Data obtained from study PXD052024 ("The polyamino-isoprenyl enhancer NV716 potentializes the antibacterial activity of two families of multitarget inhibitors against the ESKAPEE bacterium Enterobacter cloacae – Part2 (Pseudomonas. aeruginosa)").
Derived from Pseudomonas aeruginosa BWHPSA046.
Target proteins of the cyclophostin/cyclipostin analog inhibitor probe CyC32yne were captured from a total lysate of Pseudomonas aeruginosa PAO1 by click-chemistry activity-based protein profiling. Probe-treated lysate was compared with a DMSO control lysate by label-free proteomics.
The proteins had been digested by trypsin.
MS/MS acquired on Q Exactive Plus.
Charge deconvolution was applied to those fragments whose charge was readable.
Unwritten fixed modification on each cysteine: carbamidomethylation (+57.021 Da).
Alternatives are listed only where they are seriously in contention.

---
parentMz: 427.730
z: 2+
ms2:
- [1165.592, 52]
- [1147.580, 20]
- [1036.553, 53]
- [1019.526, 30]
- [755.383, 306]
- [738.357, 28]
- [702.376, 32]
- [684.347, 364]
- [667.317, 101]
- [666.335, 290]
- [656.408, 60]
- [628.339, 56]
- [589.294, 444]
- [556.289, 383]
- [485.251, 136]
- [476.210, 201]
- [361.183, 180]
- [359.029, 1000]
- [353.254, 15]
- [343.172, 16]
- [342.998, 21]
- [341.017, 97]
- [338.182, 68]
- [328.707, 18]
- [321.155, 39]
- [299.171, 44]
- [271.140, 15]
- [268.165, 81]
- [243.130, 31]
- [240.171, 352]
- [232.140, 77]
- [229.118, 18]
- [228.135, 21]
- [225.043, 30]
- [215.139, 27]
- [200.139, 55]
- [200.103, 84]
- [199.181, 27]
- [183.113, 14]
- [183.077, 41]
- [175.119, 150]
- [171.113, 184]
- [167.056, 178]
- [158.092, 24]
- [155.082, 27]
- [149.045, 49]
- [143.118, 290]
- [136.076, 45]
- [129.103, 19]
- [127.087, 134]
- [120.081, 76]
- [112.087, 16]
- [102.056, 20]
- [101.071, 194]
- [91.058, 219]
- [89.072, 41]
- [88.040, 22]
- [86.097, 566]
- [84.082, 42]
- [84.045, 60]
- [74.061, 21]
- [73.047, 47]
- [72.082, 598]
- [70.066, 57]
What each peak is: y1 +R 175.12, y2 +Y 338.18, y3 +F 485.25, y4 +A 556.29, y5 +Q 684.35, y6 +A 755.38, b2 +VA 171.11, b3 +Q 299.17, y1-NH3 158.09, y2-NH3 321.16, y5-NH3 667.32, y6-NH3 738.36, a2 143.12, internal-AQA 271.14, imm. V 72.08, imm. Q-NH3 84.05, imm. Q 101.07, imm. R-NH3 112.09, imm. F 120.08, imm. Y 136.08
Sequence: VAQAFYR (confidence 99%)
Elemental formula: C40H59N11O10
Calculated monoisotopic mass: 853.4446 Da
Matched intensity: 39%
Cleavages seen: 6 of 6
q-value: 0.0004
Residues the ladder does not order: none